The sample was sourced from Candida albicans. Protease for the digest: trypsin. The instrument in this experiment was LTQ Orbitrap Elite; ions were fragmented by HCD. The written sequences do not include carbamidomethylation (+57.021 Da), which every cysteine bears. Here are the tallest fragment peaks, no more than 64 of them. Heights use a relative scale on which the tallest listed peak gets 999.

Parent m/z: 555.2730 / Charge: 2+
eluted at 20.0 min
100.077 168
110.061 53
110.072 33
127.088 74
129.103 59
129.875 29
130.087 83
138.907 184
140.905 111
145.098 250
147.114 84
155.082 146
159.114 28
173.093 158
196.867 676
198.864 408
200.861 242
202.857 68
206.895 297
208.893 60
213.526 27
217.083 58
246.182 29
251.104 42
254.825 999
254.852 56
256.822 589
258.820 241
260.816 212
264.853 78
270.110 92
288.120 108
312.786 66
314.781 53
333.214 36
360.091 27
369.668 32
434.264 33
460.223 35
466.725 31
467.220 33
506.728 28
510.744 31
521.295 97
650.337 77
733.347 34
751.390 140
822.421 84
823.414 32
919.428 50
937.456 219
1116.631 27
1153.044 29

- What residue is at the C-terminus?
  K, that is, lysine.

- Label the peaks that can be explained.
  147.114 (y1 +K), 246.182 (y2 +V), 333.214 (y3 +S), 434.264 (y4 +T), 521.295 (y5 +S), 650.337 (y6 +E), 751.390 (y7 +T), 822.421 (y8 +A), 937.456 (y9 +D), 173.093 (b2 +AT), 288.120 (b3 +D), 129.103 (y1-H2O), 130.087 (y1-NH3), 919.428 (y9-H2O), 460.223 (y9-H2O++), 510.744 (y10-H2O++), 155.082 (b2-H2O), 270.110 (b3-H2O), 145.098 (a2)

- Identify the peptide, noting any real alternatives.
  - ATDATESTSVK [near certain]

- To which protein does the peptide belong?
  Lipoyl synthase, mitochondrial (LAB5, P0CH67), residues 22 to 32.

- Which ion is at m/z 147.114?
  At m/z 147.114: y1, corresponding to the last residue (K), charge 1+.